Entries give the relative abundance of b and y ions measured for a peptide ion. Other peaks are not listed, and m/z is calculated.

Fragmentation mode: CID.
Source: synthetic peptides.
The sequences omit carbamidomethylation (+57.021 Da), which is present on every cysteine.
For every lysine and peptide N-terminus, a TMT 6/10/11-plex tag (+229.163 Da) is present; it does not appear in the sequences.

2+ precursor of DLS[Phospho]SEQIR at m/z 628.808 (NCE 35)
273.156   1200 "y4^2", 288.203   3501 "y2", 316.672   200 "y5^2", 345.197   9502 "b1", 400.171   700 "y6^2", 416.262   10000 "y3", 456.713   500 "y7^2", 458.281   3000 "b2",
545.304   3999 "y4", 632.336   1200 "y5", 712.312   600 "b4", 799.335   1700 "y6", 841.354   3601 "b5", 912.419   2900 "y7", 969.413   4099 "b6", 1082.497   4600 "b7"

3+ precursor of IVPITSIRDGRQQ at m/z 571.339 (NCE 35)
275.135   100 "y2", 343.254   2000 "b1", 431.236   200 "y3", 436.738   500 "y7^2", 442.323   5801 "b2", 480.254   4600 "y8^2", 488.258   5498 "y4", 530.778   400 "y9^2",
539.375   900 "b3", 555.366   2800 "b8^2", 587.320   200 "y10^2", 603.284   2000 "y5", 612.879   10000 "b9^2", 635.847   3301 "y11^2", 641.390   900 "b10^2", 652.460   2700 "b4",
685.381   4199 "y12^2", 719.441   2000 "b11^2", 753.507   1200 "b5", 783.470   700 "b12^2", 840.539   800 "b6", 953.623   200 "b7"

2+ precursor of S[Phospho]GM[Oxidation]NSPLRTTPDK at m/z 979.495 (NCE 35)
376.276   10000 "y1", 397.169   500 "b1", 473.780   400 "y6^2", 491.303   300 "y2", 530.322   300 "y7^2", 588.355   3501 "y3", 601.225   300 "b3", 622.364   100 "y9^2",
635.297   700 "b9^2", 679.385   100 "y10^2", 685.820   300 "b10^2", 689.403   800 "y4", 715.268   300 "b4", 734.347   500 "b11^2", 752.903   200 "y11^2", 781.414   2500 "y12^2",
790.451   1600 "y5", 791.860   2900 "b12^2", 802.300   100 "b5", 899.353   8701 "b6", 946.552   4500 "y6", 1059.636   100 "y7", 1156.689   1000 "y8", 1168.538   100 "b8",
1243.721   800 "y9", 1269.586   200 "b9", 1357.764   400 "y10", 1370.634   200 "b10", 1467.686   200 "b11", 1504.799   200 "y11", 1561.821   800 "y12", 1582.713   4900 "b12"